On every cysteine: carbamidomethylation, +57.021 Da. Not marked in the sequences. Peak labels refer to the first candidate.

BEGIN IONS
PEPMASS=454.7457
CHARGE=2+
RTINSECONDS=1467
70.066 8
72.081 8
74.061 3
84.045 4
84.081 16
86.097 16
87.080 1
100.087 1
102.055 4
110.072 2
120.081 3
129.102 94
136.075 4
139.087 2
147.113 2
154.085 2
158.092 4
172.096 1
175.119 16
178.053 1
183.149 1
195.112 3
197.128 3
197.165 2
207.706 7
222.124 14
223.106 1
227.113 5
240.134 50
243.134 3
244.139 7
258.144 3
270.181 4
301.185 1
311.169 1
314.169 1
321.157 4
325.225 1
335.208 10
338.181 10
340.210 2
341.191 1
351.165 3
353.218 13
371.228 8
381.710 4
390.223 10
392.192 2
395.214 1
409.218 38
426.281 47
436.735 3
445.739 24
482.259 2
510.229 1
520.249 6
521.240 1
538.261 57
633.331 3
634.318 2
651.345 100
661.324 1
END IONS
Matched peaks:
* 175.119 = y1
* 338.181 = y2
* 409.218 = y3
* 538.261 = y4
* 651.345 = y5
* 390.223 = y6++
* 258.144 = b2
* 371.228 = b3
* 158.092 = y1-NH3
* 321.157 = y2-NH3
* 392.192 = y3-NH3
* 520.249 = y4-H2O
* 633.331 = y5-H2O
* 634.318 = y5-NH3
* 381.710 = y6-NH3++
* 240.134 = b2-H2O
* 353.218 = b3-H2O
* 482.259 = b4-H2O
* 102.055 = a1
* 445.739 = prec-H2O++
* 243.134 = int(LE)
* 314.169 = int(LEA)
* 84.045 = imm E-H2O
* 84.081 = imm K-NH3
* 86.097 = imm L/I
* 136.075 = imm Y
Rank 1: EKLEAYR (0.99)
Calculated monoisotopic mass: 907.4763 Da
Error: +0.6 ppm
Explained intensity: 62%
Backbone bonds with an ion: 6 of 6
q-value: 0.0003
From protein: UDP-galactopyranose mutase (RAM_01135, A0A9R0NQG3)
Position in protein: 344-350
Taxon: Amycolatopsis mediterranei
Neutral mass: 907.477 Da
Order not fixed by the main ion series: none

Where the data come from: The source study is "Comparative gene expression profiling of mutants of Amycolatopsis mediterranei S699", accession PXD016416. The specimen is from Amycolatopsis mediterranei S699. Conditions of this sample: material: cells. Peptides were generated by digestion with trypsin. Spectra from Q Exactive.